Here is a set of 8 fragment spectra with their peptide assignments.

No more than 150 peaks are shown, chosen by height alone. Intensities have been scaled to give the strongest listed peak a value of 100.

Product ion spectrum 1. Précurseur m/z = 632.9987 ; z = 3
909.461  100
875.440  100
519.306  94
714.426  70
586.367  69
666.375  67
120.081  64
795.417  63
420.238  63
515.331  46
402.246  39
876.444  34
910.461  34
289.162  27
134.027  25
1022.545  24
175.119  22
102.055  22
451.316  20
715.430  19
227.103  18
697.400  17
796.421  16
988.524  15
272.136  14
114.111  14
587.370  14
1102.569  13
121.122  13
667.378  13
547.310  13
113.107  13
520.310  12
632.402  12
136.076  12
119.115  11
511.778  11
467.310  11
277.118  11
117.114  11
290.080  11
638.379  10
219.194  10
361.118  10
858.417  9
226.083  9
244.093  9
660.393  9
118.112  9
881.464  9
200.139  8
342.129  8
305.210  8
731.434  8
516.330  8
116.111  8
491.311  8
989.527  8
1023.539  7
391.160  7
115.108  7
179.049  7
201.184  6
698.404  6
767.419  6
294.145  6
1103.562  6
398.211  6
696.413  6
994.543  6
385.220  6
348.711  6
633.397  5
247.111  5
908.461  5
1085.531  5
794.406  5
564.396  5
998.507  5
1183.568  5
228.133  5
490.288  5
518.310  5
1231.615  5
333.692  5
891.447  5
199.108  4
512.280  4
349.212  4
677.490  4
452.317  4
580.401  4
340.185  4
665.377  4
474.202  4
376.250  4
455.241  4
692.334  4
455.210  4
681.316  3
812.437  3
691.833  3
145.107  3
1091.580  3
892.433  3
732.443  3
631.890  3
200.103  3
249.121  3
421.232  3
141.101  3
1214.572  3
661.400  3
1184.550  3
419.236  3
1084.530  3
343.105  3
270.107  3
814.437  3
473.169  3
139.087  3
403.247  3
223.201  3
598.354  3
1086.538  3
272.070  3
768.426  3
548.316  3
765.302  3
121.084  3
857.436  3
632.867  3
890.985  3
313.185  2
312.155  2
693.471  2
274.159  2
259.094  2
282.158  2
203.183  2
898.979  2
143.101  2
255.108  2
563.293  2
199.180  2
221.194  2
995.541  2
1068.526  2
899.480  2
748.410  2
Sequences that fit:
- [+304.2054]-DVFENLC[+57.0215]Q[+0.9840]ALINR: 0.99
Bond coverage: 11 of 12
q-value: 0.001
Order not fixed by the main ion series: C7-Q8
Annotated peaks: b5 (909.461); y7 (875.440); b2 (519.306); y5 (586.367); b3 (666.375); b4 (795.417); b1 (420.238); y4 (515.331); y3 (402.246); y7 isotope (876.444); b5 isotope (910.461); y2 (289.162); b6 (1022.545); y1 (175.119); imm E (102.055); b4 isotope (796.421); y8 (988.524); y2-NH3 (272.136); reporter (114.111); y5 isotope (587.370); y9 (1102.569); reporter (121.122); b3 isotope (667.378); reporter (113.107); b2 isotope (520.310); reporter (119.115); int(FE) (277.118); reporter (117.114); int(C[+57.0215]Q[+0.9840]) (290.080); a3 (638.379); int(C[+57.0215]Q[+0.9840]A) (361.118); y7-NH3 (858.417); int(EN-H2O) (226.083); int(EN) (244.093); reporter (118.112); a5 (881.464); int(NL-CO) (200.139); tag ion (305.210); y4 isotope (516.330); reporter (116.111); a2 (491.311); y8 isotope (989.527); int(FEN) (391.160); reporter (115.108); a4 (767.419); y3-NH3 (385.220); y9-NH3 (1085.531); int(NL) (228.133); y10 (1231.615); b5-H2O (891.447); int(LC[+57.0215]Q[+0.9840]A) (474.202); b5-NH3 (892.433); int(FE-CO) (249.121); y10-NH3 (1214.572); y3 isotope (403.247); y9-NH3 isotope (1086.538); a4 isotope (768.426)

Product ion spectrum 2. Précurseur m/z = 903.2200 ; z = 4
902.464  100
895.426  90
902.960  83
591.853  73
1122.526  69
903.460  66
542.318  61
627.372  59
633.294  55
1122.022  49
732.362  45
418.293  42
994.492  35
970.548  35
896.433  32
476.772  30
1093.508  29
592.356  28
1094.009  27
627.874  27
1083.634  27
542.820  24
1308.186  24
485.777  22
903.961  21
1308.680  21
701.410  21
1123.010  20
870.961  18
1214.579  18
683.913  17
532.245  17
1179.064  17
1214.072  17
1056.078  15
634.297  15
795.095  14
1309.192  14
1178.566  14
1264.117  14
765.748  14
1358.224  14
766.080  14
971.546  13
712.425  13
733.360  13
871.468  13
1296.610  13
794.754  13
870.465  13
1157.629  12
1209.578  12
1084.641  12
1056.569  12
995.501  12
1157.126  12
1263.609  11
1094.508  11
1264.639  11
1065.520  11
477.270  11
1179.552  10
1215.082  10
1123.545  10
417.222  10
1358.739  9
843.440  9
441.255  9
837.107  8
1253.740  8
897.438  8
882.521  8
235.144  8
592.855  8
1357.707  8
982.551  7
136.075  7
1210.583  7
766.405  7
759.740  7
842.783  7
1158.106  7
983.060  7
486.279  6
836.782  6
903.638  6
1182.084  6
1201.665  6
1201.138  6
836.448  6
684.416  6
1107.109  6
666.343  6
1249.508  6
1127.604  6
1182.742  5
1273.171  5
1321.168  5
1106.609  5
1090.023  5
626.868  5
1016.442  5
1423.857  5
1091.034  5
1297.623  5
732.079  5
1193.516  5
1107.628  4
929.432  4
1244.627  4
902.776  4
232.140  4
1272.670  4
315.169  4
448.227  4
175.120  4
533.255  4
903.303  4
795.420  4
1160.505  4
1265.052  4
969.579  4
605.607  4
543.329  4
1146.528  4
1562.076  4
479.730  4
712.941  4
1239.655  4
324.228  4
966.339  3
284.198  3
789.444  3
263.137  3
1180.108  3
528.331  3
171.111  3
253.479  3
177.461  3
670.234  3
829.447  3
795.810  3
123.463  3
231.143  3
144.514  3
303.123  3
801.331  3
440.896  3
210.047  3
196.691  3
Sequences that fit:
- [+304.2054]-LPGEPTAIVALGPSRAEM[+15.9949]TTSSGAVYVTDNAGR isolated at M+1: 0.99
Bond coverage: 23 of 32
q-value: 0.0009
Order not fixed by the main ion series: P2-E4, P5-A7, P13-R15, A16-E17, S22-G23, N30-A31
Annotated peaks: y8 (895.426); y22++ isotope (1122.526); y6 (633.294); y22++ (1122.022); y7 (732.362); b1 (418.293); y9 (994.492); b7 (970.548); y8 isotope (896.433); y21++ (1093.508); y21++ isotope (1094.009); b8 (1083.634); b24++ (1308.186); b24++ isotope (1308.680); b4 (701.410); y24++ isotope (1214.579); y5 (532.245); y23++ isotope (1179.064); y24++ (1214.072); b18++ (1056.078); y6 isotope (634.297); b24++ 2nd isotope (1309.192); y23++ (1178.566); y25++ isotope (1264.117); b7 isotope (971.546); y7 isotope (733.360); y13 (1296.610); b20++ isotope (1157.629); y12 (1209.578); b8 isotope (1084.641); y9 isotope (995.501); b20++ (1157.126); y25++ (1263.609); y21++ 2nd isotope (1094.508); y10 (1065.520); y24++ 2nd isotope (1215.082); y4 (417.222); b10 (1253.740); y8 2nd isotope (897.438); b15++ (882.521); int(VY-CO) (235.144); b25++ (1357.707); b17++ (982.551); imm Y (136.075); y12 isotope (1210.583); b17++ isotope (983.060); y24-CH4SO++ (1182.084); b19++ isotope (1107.109); b23++ isotope (1273.171); b19++ (1106.609); y22-CH4SO++ (1090.023); b12 (1423.857); y13 isotope (1297.623); y2 (232.140); b23++ (1272.670); y1 (175.120); int(AIV) (284.198); int(VY) (263.137); int(VA) (171.111)

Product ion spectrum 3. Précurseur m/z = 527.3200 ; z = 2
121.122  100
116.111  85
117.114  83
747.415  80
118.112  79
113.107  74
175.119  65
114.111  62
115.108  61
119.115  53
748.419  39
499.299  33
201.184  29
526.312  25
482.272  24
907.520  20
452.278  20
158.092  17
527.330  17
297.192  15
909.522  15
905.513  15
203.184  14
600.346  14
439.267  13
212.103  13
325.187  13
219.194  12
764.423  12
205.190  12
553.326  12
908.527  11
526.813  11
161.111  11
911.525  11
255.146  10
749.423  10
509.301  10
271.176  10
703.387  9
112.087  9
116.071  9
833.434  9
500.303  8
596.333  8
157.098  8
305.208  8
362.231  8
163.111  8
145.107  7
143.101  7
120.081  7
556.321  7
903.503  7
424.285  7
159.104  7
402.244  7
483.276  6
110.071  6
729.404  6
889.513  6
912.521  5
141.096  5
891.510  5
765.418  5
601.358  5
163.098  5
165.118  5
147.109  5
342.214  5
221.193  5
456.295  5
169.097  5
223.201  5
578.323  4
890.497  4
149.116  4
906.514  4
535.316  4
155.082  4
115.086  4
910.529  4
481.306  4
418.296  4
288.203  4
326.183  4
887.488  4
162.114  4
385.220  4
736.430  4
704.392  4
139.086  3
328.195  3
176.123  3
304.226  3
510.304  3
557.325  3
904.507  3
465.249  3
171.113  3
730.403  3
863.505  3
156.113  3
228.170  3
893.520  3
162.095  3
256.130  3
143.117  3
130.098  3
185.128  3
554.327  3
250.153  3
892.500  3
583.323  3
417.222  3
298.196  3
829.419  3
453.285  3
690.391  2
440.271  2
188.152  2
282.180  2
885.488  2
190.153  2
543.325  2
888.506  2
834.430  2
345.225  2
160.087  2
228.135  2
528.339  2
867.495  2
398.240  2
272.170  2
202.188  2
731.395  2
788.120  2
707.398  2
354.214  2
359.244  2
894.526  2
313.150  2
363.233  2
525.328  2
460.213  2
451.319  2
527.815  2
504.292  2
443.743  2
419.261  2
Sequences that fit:
- [+304.2054]-FTPGGIR isolated at M+2: 0.99
Bond coverage: 6 of 6
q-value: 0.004
Order not fixed by the main ion series: none
Annotated peaks: reporter (121.122); reporter (116.111); reporter (117.114); reporter (118.112); reporter (113.107); y1 (175.119); reporter (114.111); reporter (115.108); reporter (119.115); y5 (499.299); prec++ (526.312); y5-NH3 (482.272); b1 (452.278); y1-NH3 (158.092); y6 (600.346); int(PGG) (212.103); int(PGGI) (325.187); b5 (764.423); b2 (553.326); prec++ isotope (526.813); y2-NH3 (271.176); imm R-NH3 (112.087); y5 isotope (500.303); a1 (424.285); y4 (402.244); y5-NH3 isotope (483.276); b2-H2O (535.316); y2 (288.203); y4-NH3 (385.220); a5 (736.430); y3-NH3 (328.195); y1 isotope (176.123); int(TPG) (256.130); b2 isotope (554.327); y5++ (250.153); y6-NH3 (583.323); b1 isotope (453.285); y3 (345.225); int(GGI) (228.135); b4 (707.398); int(TPGG) (313.150); a2 (525.328)

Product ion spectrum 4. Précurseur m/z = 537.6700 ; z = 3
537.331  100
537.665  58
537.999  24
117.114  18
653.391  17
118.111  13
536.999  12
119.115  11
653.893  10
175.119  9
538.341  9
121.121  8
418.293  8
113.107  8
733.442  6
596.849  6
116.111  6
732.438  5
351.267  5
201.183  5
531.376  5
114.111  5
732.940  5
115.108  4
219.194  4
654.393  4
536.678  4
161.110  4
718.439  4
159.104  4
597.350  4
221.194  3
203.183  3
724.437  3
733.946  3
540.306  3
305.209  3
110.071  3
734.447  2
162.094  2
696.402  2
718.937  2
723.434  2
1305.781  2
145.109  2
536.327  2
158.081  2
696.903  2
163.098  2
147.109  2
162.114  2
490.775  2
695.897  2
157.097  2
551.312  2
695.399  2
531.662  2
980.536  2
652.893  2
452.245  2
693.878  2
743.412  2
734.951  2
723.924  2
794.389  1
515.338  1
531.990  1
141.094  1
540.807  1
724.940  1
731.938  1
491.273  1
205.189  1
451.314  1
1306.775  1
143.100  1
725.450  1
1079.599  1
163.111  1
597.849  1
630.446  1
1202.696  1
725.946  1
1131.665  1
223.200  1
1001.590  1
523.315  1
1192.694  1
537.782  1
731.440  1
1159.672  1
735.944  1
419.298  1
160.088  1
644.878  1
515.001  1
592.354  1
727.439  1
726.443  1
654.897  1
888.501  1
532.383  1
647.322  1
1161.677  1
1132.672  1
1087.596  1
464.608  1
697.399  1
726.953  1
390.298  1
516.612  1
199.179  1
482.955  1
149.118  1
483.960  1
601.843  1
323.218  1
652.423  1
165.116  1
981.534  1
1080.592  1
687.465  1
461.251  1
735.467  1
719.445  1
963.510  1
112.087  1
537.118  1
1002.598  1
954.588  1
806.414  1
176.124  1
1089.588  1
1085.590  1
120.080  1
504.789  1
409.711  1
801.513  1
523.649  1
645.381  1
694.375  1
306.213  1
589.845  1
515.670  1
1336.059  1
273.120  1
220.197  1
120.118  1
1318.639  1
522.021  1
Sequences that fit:
- [+304.2054]-LLVGNK[+304.2054]SDR isolated at M+1: 0.98
Bond coverage: 6 of 8
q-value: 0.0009
Order not fixed by the main ion series: K6-D8
Annotated peaks: prec+++ (537.331); prec+++ isotope (537.665); prec+++ 2nd isotope (537.999); reporter (117.114); reporter (118.111); reporter (119.115); y1 (175.119); reporter (121.121); b1 (418.293); reporter (113.107); y8++ (596.849); reporter (116.111); b2 (531.376); reporter (114.111); reporter (115.108); b8++ (718.439); y8++ isotope (597.350); y7++ (540.306); tag ion (305.209); b8++ isotope (718.937); y6++ (490.775); prec-NH3+++ (531.662); y6 (980.536); y7++ isotope (540.807); y6++ isotope (491.273); y7 (1079.599); y8++ 2nd isotope (597.849); b3 (630.446); y8 (1192.694); b1 isotope (419.298); b2 isotope (532.383); a1 (390.298); b7-NH3++ (652.423); y6 isotope (981.534); b4 (687.465); b8++ 2nd isotope (719.445); y6-NH3 (963.510); imm R-NH3 (112.087); y1 isotope (176.124); b5 (801.513); tag ion isotope (306.213); y2-NH3 (273.120); reporter (120.118)

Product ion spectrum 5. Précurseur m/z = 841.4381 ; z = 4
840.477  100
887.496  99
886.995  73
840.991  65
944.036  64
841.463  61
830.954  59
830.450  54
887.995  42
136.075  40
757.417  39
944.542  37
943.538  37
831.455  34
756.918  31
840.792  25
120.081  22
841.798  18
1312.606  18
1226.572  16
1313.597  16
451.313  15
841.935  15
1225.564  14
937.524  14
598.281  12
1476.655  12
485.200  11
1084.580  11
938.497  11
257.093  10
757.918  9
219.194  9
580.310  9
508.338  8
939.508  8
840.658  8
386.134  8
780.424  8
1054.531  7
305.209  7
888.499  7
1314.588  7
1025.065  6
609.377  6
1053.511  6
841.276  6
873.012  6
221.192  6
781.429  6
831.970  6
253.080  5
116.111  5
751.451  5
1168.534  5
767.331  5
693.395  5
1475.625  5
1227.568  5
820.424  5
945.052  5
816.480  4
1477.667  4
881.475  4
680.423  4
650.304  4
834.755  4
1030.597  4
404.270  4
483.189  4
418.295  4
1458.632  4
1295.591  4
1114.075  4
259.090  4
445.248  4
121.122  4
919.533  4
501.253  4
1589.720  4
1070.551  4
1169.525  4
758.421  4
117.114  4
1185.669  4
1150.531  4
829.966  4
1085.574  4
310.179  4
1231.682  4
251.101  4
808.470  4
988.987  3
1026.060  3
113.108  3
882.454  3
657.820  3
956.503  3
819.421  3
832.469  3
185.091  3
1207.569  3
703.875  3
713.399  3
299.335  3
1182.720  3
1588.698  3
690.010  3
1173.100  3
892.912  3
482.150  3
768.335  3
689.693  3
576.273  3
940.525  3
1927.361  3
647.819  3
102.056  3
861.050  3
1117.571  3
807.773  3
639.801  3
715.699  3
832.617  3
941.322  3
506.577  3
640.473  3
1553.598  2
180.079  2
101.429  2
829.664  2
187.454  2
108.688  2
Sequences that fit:
- [+304.2054]-VEQVRPLVGDDFLLYSGDDGTSLEYLR isolated at M+2: 0.99
Bond coverage: 13 of 26
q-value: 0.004
Order not fixed by the main ion series: V1-D11, E24-R27
Annotated peaks: b13++ isotope (887.496); b13++ (886.995); b14++ isotope (944.036); b12++ isotope (830.954); b12++ (830.450); b13++ 2nd isotope (887.995); imm Y (136.075); b11++ isotope (757.417); b14++ 2nd isotope (944.542); b14++ (943.538); b12++ 2nd isotope (831.455); b11++ (756.918); y12 (1312.606); y11 isotope (1226.572); y11 (1225.564); y8 (938.497); b11++ 2nd isotope (757.918); y4 (580.310); y8 isotope (939.508); y6 (780.424); b13++ 3rd isotope (888.499); b15++ (1025.065); y9 (1053.511); y6 isotope (781.429); reporter (116.111); y10 (1168.534); y5 (693.395); y11 2nd isotope (1227.568); b14++ 3rd isotope (945.052); y7 (881.475); y13-NH3 (1458.632); y12-NH3 (1295.591); reporter (121.122); b11++ 3rd isotope (758.421); reporter (117.114); y10-H2O (1150.531); reporter (113.108); y11-H2O (1207.569); y10-NH3++ (576.273); imm E (102.056)

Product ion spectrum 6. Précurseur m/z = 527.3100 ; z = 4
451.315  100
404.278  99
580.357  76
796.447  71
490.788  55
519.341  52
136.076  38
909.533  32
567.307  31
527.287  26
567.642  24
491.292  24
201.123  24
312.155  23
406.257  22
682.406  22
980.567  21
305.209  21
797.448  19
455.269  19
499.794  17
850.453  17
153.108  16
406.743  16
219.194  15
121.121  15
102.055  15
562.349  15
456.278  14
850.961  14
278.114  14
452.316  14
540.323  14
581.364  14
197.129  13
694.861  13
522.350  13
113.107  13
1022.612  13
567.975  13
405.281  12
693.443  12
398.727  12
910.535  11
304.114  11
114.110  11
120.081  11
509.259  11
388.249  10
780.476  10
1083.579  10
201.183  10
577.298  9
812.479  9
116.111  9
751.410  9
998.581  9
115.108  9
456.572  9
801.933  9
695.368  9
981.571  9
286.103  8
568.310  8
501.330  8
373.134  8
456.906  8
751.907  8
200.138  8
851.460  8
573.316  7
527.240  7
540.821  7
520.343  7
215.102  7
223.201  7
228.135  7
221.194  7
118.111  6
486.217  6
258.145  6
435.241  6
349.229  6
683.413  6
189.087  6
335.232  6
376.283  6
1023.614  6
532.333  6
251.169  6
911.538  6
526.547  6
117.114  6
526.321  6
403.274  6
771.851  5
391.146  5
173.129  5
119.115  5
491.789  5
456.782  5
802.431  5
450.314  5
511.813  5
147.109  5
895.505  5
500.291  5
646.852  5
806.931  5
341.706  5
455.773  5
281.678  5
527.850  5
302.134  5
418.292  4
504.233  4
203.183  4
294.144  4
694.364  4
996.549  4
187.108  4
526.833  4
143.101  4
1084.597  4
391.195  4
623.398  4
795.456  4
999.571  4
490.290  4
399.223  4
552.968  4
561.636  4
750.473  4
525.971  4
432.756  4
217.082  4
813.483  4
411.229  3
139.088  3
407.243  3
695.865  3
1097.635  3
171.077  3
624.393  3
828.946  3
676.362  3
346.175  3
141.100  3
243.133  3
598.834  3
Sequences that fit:
- [+304.2054]-TIYNIISTDSLEK[+304.2054] isolated at M+1: 0.99
Bond coverage: 12 of 12
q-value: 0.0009
Order not fixed by the main ion series: none
Annotated peaks: y1 (451.315); y2 (580.357); b4 (796.447); b2 (519.341); imm Y (136.076); b5 (909.533); b1 (406.257); b3 (682.406); tag ion (305.209); b4 isotope (797.448); reporter (121.121); imm E (102.055); y2-H2O (562.349); y1 isotope (452.316); y2 isotope (581.364); reporter (113.107); b6 (1022.612); y3 (693.443); b5 isotope (910.535); int(STD) (304.114); reporter (114.110); y4 (780.476); y7 (1083.579); reporter (116.111); reporter (115.108); int(STD-H2O) (286.103); b2-H2O (501.330); b2 isotope (520.343); reporter (118.111); b3 isotope (683.413); b6 isotope (1023.614); b5 2nd isotope (911.538); reporter (117.114); int(STDS) (391.146); reporter (119.115); y5 (895.505); y2-H2O++ (281.678); y6 (996.549); int(IYN) (391.195); y8++ (598.834)

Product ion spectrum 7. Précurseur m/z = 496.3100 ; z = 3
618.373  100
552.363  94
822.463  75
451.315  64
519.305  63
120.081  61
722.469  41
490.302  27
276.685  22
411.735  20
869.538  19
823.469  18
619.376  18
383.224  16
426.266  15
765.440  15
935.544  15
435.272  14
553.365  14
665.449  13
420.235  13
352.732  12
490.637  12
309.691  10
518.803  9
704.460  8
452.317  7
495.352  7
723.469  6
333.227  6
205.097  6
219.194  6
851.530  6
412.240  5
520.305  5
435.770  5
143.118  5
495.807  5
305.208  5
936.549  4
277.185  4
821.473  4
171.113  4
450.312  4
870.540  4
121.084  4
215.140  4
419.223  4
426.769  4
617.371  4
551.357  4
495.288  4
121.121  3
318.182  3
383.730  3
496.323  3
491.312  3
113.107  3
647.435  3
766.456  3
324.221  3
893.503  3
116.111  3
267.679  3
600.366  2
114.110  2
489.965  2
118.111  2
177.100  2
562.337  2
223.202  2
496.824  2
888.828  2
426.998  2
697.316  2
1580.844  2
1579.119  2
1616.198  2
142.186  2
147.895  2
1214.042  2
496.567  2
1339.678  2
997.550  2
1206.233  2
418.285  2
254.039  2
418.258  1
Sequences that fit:
- [+304.2054]-N[+0.9840]VVFGLTK[+304.2054]: 0.99
Bond coverage: 7 of 7
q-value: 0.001
Order not fixed by the main ion series: none
Annotated peaks: b3 (618.373); y2 (552.363); b5 (822.463); y1 (451.315); b2 (519.305); y4 (722.469); prec-H2O+++ (490.302); y2++ (276.685); y5 (869.538); b5 isotope (823.469); b3 isotope (619.376); y5-H2O++ (426.266); b4 (765.440); b6 (935.544); y5++ (435.272); y2 isotope (553.365); y3 (665.449); b1 (420.235); y4-H2O++ (352.732); prec-H2O+++ isotope (490.637); y4-H2O (704.460); y1 isotope (452.317); y4 isotope (723.469); y3++ (333.227); int(FG) (205.097); y5-H2O (851.530); b2 isotope (520.305); y5++ isotope (435.770); int(GL-CO) (143.118); b6 isotope (936.549); y2++ isotope (277.185); int(GL) (171.113); y5 isotope (870.540); int(LT) (215.140); y5-H2O++ isotope (426.769); reporter (121.121); int(FGL) (318.182); a2 (491.312); reporter (113.107); y3-H2O (647.435); y3-H2O++ (324.221); reporter (116.111); y2-H2O++ (267.679); b3-H2O (600.366); reporter (114.110); reporter (118.111); int(FG-CO) (177.100)

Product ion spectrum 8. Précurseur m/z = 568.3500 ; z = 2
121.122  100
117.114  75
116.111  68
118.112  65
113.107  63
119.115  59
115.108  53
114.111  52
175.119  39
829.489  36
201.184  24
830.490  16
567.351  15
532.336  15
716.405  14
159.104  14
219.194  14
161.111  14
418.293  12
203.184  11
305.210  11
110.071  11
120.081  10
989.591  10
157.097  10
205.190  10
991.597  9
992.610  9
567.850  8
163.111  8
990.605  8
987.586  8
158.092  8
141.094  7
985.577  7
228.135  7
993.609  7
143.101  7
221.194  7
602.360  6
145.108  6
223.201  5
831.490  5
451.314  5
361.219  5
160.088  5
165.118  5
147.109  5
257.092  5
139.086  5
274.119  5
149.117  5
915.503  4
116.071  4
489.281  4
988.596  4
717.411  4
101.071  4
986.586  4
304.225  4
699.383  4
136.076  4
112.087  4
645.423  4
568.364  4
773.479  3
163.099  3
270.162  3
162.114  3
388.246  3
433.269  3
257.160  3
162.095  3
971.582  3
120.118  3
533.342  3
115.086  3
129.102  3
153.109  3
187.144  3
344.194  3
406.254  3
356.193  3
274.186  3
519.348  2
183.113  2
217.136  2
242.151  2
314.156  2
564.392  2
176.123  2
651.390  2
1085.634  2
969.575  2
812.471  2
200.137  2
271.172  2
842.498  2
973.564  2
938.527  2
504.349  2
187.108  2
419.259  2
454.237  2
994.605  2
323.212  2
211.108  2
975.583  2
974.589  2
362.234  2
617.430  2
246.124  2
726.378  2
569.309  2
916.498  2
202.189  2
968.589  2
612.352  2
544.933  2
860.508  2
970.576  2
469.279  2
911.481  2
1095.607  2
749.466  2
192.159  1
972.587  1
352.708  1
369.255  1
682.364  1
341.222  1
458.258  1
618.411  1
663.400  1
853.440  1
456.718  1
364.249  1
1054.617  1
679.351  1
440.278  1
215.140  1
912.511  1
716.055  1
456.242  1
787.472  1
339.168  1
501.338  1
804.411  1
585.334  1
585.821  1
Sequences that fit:
- [+304.2054]-LNLQSVR isolated at M+2: 0.99
Bond coverage: 6 of 6
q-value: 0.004
Order not fixed by the main ion series: none
Annotated peaks: reporter (121.122); reporter (117.114); reporter (116.111); reporter (118.112); reporter (113.107); reporter (119.115); reporter (115.108); reporter (114.111); y1 (175.119); prec++ (567.351); b2 (532.336); y6 (716.405); b1 (418.293); tag ion (305.210); prec++ isotope (567.850); y1-NH3 (158.092); y5 (602.360); y3 (361.219); y4 (489.281); y6 isotope (717.411); imm Q (101.071); y6-NH3 (699.383); imm R-NH3 (112.087); b3 (645.423); b4 (773.479); y2-NH3 (257.160); reporter (120.118); b2 isotope (533.342); y3-NH3 (344.194); int(NLQ) (356.193); y2 (274.186); y1 isotope (176.123); b5-H2O (842.498); a2 (504.349); a3 (617.430); b5 (860.508); y5-NH3 (585.334)

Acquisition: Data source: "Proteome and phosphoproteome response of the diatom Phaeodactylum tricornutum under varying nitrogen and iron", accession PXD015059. The material is from Phaeodactylum tricornutum. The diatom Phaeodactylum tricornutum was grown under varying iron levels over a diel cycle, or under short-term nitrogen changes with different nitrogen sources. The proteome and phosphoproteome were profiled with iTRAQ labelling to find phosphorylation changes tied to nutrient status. Digested with trypsin. Acquisition was done on LTQ Orbitrap Velos.